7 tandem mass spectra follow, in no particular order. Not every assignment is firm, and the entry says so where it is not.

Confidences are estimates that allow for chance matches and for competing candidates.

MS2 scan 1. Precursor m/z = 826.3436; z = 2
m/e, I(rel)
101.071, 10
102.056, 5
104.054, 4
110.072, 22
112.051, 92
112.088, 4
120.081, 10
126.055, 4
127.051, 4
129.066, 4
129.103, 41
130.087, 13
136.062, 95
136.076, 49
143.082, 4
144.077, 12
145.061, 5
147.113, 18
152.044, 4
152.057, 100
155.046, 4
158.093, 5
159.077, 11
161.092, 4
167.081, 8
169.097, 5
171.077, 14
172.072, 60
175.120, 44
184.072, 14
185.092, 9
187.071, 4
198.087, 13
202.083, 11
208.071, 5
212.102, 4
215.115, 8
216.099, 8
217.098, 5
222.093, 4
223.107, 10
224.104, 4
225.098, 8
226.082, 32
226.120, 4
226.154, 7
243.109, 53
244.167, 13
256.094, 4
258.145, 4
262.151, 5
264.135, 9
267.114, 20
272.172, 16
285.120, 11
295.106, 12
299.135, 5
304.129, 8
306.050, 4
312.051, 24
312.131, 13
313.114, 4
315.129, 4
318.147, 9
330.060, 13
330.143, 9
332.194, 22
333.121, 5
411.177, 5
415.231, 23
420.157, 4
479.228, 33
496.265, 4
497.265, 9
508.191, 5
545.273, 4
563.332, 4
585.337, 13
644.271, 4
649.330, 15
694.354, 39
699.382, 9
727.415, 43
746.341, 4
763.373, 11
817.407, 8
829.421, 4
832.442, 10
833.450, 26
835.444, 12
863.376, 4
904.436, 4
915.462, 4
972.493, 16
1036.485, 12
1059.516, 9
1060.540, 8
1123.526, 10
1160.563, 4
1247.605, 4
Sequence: NGASTSGS[+79.9663]FNGIM[+15.9949]GQK (confidence 50%); alternatively NGASTS[+79.9663]GSFNGIM[+15.9949]GQK (confidence 35%); alternatively NGAST[+79.9663]SGSFNGIM[+15.9949]GQK (confidence 10%)
The doubt is over which residue is modified.
Fragment ions for the first candidate: y1 147.113; y3 332.194; y4 479.228; y6 649.330; y7 763.373; b2 172.072; b3 243.109; b4 330.143; y1-H2O 129.103; y1-NH3 130.087; y2-NH3 258.145; y4-CH4SO 415.231; y6-CH4SO 585.337; y7-CH4SO 699.382; y7-NH3 746.341; y10-H3PO4 1036.485; y11-H3PO4 1123.526; b2-NH3 155.046; b3-H2O 225.098; b3-NH3 226.082; b4-H2O 312.131; b4-NH3 313.114; b8-H3PO4 644.271; a2 144.077; a3 215.115; internal-GAS-H2O 198.087; internal-GAS 216.099; internal-GIM[+15.9949] 318.147; internal-M[+15.9949]GQ 333.121; imm Q 101.071; imm M 104.054; imm F 120.081

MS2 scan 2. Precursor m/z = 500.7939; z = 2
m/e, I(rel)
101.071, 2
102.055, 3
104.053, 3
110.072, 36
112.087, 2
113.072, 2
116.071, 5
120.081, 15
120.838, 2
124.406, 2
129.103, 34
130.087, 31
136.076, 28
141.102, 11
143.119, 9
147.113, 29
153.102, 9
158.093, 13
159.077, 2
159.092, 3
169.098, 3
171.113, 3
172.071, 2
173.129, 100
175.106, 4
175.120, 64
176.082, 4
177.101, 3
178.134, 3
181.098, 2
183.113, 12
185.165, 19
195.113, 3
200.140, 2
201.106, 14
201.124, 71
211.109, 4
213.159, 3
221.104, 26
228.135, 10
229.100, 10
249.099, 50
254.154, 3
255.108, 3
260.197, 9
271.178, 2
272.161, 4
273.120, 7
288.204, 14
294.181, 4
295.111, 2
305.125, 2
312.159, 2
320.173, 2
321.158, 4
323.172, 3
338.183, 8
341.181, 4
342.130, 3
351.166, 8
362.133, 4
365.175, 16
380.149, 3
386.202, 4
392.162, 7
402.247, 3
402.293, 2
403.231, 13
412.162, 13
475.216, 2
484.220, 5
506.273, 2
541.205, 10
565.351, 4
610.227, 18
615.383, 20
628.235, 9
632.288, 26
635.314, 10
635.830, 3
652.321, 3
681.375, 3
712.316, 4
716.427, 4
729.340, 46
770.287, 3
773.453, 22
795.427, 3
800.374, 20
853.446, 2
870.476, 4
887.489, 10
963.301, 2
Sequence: LNGTIVLDR (confidence 99%)
Fragment ions: y1 175.120; y3 403.231; y5 615.383; y6 716.427; y7 773.453; y8 887.489; b2 228.135; b4 386.202; y1-NH3 158.093; y2-NH3 273.120; y8-NH3 870.476; b2-NH3 211.109; a2 200.140; imm R-NH3 112.087

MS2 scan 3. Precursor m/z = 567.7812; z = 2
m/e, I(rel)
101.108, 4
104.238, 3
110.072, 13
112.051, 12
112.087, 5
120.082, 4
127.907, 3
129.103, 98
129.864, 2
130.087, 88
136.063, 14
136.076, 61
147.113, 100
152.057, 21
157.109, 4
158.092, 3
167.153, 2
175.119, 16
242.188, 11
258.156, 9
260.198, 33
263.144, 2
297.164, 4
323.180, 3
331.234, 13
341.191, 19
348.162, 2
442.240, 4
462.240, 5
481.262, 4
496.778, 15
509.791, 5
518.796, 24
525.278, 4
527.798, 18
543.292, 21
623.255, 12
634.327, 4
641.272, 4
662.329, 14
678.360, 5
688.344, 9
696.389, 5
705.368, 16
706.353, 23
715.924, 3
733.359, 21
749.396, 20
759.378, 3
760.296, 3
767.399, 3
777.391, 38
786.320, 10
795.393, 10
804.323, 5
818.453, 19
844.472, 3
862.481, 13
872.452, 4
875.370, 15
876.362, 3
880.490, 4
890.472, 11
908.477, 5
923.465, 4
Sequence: RTT[+79.9663]TTYALK (confidence 95%)
Fragment ions: y1 147.113; y2 260.198; y3 331.234; y6 696.389; b2 258.156; b5 641.272; b6 804.323; b7 875.370; y1-H2O 129.103; y1-NH3 130.087; y2-H2O 242.188; y8-H3PO4 880.490; b3-H3PO4 341.191; b4-H3PO4 442.240; b5-H3PO4 543.292; b5-H2O 623.255; b6-H3PO4 706.353; b6-H2O 786.320; b7-H3PO4 777.391; b8-H3PO4 890.472; prec-H3PO4^2+ 518.796; imm K 101.108; imm R-NH3 112.087; imm Y 136.076

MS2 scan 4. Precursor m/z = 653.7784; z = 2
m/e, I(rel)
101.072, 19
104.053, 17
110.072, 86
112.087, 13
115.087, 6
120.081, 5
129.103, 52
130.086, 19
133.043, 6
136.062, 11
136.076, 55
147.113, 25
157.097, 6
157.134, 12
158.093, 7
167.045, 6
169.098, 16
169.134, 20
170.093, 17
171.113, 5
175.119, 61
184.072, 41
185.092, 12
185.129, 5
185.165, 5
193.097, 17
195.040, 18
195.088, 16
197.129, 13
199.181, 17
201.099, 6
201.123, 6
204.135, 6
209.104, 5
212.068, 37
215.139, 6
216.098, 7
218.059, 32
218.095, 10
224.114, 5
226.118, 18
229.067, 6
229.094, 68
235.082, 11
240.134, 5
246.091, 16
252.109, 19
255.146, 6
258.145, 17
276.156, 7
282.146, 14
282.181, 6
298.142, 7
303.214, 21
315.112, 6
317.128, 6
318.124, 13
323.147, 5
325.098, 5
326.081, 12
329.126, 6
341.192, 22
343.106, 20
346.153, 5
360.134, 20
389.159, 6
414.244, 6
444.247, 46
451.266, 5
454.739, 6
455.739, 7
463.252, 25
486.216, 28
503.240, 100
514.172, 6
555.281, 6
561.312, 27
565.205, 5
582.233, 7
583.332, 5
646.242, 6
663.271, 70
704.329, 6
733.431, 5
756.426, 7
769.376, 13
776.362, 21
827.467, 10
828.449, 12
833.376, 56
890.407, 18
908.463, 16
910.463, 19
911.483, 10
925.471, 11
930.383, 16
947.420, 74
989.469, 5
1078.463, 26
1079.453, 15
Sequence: NNMNGLC[+57.0215]PAC[+57.0215]R (confidence 99%)
Fragment ions: y1 175.119; y4 503.240; y5 663.271; y6 776.362; y7 833.376; y8 947.420; y9 1078.463; b2 229.094; b3 360.134; y1-NH3 158.093; y2-NH3 318.124; y3-NH3 389.159; y4-NH3 486.216; y5-NH3 646.242; b2-NH3 212.068; b3-NH3 343.106; b5-NH3 514.172; a2 201.099; internal-C[+57.0215]PA 329.126; imm M 104.053; imm R-NH3 112.087; imm C(cam) 133.043

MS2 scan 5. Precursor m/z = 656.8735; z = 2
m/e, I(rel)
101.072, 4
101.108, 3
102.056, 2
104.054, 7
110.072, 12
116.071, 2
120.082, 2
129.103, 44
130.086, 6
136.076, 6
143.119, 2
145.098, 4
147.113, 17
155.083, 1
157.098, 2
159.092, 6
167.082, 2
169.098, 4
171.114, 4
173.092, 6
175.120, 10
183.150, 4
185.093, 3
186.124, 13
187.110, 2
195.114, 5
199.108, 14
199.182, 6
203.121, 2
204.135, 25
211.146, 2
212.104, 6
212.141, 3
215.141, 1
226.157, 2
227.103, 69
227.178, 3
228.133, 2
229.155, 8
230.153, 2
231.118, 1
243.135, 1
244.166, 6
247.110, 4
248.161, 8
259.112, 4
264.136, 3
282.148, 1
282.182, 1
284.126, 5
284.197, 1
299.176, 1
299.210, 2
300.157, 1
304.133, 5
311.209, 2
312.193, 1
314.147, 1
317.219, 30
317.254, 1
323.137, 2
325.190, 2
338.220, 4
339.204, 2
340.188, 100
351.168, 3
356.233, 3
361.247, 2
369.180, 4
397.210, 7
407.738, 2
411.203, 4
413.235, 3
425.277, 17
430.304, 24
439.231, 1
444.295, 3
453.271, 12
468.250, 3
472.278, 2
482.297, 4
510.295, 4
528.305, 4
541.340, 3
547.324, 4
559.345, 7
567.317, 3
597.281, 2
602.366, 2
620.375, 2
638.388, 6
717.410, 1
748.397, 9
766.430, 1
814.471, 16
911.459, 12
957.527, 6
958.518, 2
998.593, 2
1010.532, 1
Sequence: KVQPNAQWITK (confidence 90%)
Fragment ions: y1 147.113; y2 248.161; y3 361.247; y4 547.324; y8 957.527; b3 356.233; b5 567.317; b7 766.430; y1-H2O 129.103; y1-NH3 130.086; y2-H2O 230.153; b2-NH3 211.146; b3-H2O 338.220; b3-NH3 339.204; b7-H2O 748.397; a1 101.108; imm Q 101.072; imm W 159.092

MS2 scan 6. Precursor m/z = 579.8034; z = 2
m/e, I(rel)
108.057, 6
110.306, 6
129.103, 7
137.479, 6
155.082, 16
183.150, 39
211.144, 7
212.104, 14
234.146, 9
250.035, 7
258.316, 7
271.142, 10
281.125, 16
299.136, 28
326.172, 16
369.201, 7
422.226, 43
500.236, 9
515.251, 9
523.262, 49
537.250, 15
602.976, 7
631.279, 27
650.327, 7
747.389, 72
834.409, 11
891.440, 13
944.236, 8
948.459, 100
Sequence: LPGGSPLDSTSK (confidence 99%)
Fragment ions: y2 234.146; y4 422.226; y5 537.250; y6 650.327; y7 747.389; y8 834.409; y9 891.440; y10 948.459; y11^2+ 523.262; b2 211.144; y1-H2O 129.103; a2 183.150; internal-PG 155.082; internal-PGG 212.104; internal-PGGS 299.136; internal-PLD 326.172

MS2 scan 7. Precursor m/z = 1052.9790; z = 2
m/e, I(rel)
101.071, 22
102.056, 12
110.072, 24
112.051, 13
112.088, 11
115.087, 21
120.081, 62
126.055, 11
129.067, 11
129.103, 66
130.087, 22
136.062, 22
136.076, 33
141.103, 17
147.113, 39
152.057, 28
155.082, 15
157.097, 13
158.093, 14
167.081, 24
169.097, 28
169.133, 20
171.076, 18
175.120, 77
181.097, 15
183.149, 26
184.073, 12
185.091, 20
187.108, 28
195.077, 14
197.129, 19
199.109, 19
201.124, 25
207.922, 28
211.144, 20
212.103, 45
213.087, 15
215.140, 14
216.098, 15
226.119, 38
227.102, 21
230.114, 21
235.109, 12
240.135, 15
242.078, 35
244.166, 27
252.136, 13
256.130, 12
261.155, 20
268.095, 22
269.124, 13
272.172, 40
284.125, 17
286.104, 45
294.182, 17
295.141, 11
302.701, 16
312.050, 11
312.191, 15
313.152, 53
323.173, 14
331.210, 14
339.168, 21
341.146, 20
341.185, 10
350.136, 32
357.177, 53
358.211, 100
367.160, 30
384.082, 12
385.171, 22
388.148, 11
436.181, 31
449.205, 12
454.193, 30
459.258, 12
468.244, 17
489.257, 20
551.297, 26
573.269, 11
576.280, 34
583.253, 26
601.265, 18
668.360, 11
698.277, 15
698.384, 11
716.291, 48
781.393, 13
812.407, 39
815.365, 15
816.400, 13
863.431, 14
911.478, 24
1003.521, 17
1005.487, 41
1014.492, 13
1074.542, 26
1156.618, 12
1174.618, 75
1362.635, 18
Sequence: TS[+79.9663]DVSFDVPLTSSISMPNK (confidence 85%); alternatively T[+79.9663]SDVSFDVPLTSSISMPNK (confidence 10%)
The doubt is over which residue is modified.
Fragment ions for the first candidate: y1 147.113; y2 261.155; y3 358.211; y4 489.257; y5 576.280; y8 863.431; y11 1174.618; b3 384.082; y1-H2O 129.103; y1-NH3 130.087; y3-NH3 341.185; y11-H2O 1156.618; b2-H3PO4 171.076; b3-H3PO4 286.104; b4-H3PO4 385.171; internal-PLT-H2O 294.182; internal-PLT 312.191; internal-SFD 350.136; internal-DVSF 449.205; imm F 120.081

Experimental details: organism=Neurospora crassa. The proteins had been digested by trypsin. Note that the instrument was Q Exactive.